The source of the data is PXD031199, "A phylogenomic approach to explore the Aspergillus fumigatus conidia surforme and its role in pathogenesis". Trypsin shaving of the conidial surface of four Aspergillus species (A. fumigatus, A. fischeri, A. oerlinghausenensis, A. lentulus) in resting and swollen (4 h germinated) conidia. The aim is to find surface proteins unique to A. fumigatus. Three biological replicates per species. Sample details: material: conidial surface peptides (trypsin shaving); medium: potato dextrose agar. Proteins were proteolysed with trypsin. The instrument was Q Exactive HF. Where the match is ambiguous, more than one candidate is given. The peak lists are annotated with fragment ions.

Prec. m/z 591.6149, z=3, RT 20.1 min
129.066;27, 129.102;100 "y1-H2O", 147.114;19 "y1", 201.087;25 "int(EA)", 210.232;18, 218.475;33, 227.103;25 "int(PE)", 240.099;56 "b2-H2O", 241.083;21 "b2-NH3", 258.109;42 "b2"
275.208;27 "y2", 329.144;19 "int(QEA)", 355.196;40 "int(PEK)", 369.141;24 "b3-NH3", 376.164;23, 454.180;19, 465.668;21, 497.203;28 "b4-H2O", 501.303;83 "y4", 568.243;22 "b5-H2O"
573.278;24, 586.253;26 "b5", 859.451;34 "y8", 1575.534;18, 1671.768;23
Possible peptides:
1. QEQEAEQASEAAPEKK - 0.90
Modifications: none; Formula: C72H117N21O31; Calculated mass: 1771.8224 Da; Matched intensity: 74%; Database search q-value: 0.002; From protein: Uncharacterized protein (AFUA_1G13670, E9R0F1); Precursor neutral mass: 1771.823 Da; Stretches of unproven order: Q1-E2, Q3-A5, E6-A8, S9-A12, P13-E14